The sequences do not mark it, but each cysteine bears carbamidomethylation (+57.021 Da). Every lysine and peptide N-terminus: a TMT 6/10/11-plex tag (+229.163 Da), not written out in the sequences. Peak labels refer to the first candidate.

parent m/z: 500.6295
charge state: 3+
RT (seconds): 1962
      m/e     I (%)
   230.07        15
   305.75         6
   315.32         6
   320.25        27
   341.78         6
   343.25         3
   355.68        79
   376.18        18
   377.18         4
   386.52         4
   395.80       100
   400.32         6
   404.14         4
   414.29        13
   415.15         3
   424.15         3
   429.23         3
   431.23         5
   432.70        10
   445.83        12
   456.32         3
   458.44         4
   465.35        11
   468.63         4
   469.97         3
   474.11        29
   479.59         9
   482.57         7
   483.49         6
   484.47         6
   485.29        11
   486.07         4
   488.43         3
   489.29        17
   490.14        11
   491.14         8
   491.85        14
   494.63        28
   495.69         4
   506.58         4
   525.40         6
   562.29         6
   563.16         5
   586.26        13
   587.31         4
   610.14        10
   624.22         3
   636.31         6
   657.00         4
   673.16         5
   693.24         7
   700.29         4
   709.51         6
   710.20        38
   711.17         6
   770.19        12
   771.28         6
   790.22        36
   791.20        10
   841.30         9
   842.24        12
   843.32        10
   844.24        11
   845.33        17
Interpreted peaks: {"376.18": "y_1+ +K", "489.29": "y_2+ +L", "636.31": "y_3+ +F", "790.22": "y_5+ +PG", "395.80": "y_5++", "431.23": "y_6++ +A", "488.43": "y_7++ +N", "320.25": "b_4++", "710.20": "b_5+ +A", "355.68": "b_5++", "404.14": "b_6++ +P", "432.70": "b_7++ +G", "494.63": "parent-H2O+++", "377.18": "y_1+ isotope", "711.17": "b_5+ isotope", "791.20": "y_5+ isotope"}
Hits:
- SAHNAPGFLK - 99%
Monoisotopic mass: 1498.8662 Da
Precursor error: +0.3 ppm
Bond coverage: 7 of 9
Source protein: Sorbin and SH3 domain-containing protein 2 (Sorbs2, Q3UTJ2)
Location: 522-531
Observed mass: 1498.867 Da

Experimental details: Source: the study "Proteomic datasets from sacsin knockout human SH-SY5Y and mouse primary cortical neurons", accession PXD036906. Sampled organism(s): Mus musculus. Digestion was done with trypsin. Method used for fragmentation: CID. The fragment scans are low resolution (about ±0.5 m/z).